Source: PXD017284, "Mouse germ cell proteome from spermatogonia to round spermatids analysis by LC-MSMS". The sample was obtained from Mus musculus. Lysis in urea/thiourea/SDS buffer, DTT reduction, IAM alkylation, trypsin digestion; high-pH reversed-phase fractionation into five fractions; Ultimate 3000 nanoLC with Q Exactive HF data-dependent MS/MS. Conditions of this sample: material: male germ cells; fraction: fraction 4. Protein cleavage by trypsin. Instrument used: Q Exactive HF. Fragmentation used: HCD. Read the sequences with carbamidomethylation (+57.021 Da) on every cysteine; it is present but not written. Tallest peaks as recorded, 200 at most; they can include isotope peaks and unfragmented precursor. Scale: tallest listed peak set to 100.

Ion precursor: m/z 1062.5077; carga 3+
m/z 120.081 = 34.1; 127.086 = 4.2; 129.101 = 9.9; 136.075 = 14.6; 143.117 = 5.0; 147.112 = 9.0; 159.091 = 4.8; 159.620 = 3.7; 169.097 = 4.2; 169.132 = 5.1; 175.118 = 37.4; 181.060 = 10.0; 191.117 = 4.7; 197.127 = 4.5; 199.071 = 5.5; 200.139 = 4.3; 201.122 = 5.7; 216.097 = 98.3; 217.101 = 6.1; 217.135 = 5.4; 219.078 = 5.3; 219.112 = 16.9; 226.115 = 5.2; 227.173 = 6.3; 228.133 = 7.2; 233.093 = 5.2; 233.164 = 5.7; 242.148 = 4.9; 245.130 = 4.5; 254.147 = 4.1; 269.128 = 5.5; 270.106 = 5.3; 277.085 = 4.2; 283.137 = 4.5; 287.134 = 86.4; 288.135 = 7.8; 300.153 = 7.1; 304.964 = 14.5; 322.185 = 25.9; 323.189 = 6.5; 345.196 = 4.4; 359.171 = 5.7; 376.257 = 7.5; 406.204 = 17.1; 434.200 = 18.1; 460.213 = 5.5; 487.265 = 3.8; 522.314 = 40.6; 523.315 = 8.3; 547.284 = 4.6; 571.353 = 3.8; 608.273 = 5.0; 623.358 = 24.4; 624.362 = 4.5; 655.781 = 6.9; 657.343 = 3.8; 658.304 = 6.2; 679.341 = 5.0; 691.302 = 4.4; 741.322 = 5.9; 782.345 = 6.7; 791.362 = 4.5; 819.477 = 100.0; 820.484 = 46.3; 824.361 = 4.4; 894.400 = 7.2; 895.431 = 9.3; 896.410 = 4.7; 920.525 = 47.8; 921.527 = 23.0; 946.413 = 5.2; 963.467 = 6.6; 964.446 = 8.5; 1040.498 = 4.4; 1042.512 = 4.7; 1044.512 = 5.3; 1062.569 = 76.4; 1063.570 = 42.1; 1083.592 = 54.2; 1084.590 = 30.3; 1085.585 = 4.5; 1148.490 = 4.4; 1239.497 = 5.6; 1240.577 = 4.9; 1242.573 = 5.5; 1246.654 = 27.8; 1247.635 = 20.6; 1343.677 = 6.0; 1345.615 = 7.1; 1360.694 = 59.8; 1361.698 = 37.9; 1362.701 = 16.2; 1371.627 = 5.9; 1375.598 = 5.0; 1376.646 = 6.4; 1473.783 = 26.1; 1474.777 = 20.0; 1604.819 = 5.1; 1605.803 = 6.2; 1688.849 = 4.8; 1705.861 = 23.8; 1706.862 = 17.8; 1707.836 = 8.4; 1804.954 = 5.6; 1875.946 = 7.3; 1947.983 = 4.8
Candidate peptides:
1) SQAFLEM(+15.99)ASEEAAVTMINYYTPVTPHLR 99%
Mods: oxidation on M7
Molecular formula: C141H217N35O45S2
Calculated monoisotopic mass: 3184.5209 Da
Cleavages seen: 19 of 27
Source protein: Polypyrimidine tract-binding protein 3 (Ptbp3, Q8BHD7)
Location: 66-93
Neutral mass: 3184.501 Da
Order not fixed by the main ion series: S1-Q2, E6-A8, S9-E11, P22-V23, P25-L27
Ion assignments: 819.477 [y7] | 216.097 [b2] | 287.134 [b3] | 1360.694 [y11] | 1083.592 [y9] | 920.525 [y8] | 820.484 [y7 isotope] | 522.314 [y4] | 1361.698 [y11 isotope] | 175.118 [y1] | 120.081 [immonium F] | 1084.590 [y9 isotope] | 1246.654 [y10] | 1473.783 [y12] | 623.358 [y5] | 1705.861 [y14] | 921.527 [y8 isotope] | 1474.777 [y12 isotope] | 434.200 [b4] | 1706.862 [y14 isotope] | 406.204 [a4] | 219.112 [AF internal] | 1362.701 [y11 2nd isotope] | 136.075 [immonium Y] | 523.315 [y4 isotope] | 288.135 [b3 isotope] | 1875.946 [y16] | 228.133 [IN internal] | 894.400 [b8] | 1376.646 [y24^2+] | 217.101 [b2 isotope] | 1343.677 [y11-17] | 359.171 [MIN internal] | 201.122 [VT internal] | 1239.497 [b11] | 1804.954 [y15] | 199.071 [b2-17] | 217.135 [MI-28 internal] | 270.106 [b3-17] | 219.078 [M(+15.99)A internal] | 233.093 [TM internal] | 169.132 [PV-28 internal] | 1604.819 [y13] | 242.148 [AAV internal] | 1688.849 [y14-17] | 191.117 [AF-28 internal] | 547.284 [b5] | 624.362 [y5 isotope] | 245.130 [MI internal] | 197.127 [PV internal] | 1085.585 [y9 2nd isotope] | 200.139 [IN-28 internal] | 277.085 [EM(+15.99) internal]